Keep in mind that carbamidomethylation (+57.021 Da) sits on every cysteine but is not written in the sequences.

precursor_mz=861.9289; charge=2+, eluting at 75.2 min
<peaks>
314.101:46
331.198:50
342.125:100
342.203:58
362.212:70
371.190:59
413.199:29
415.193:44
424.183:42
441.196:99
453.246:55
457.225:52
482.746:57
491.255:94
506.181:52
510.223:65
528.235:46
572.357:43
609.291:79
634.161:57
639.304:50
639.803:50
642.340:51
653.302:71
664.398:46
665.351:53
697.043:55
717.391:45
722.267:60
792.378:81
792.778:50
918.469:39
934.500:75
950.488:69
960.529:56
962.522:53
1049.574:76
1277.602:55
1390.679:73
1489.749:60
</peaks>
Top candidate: (+26.02)-AEDVSVAEAIHEIVASG
Confidence: 40%
Peaks accounted for: 342.13 (b3+); 342.20 (internal EIV); 371.19 (internal VAEA); 413.20 (a4+); 441.20 (b4+); 510.22 (b5-H2O+); 528.24 (b5+); 609.29 (b6-H2O+); 639.30 (b12++); 639.80 (b12++ isotope); 1277.60 (b12+); 1390.68 (b13+); 1489.75 (b14+)

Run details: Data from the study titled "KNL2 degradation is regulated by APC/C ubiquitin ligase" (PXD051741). Sample organism: Arabidopsis thaliana. Proteolysis: trypsin. The data come from maXis.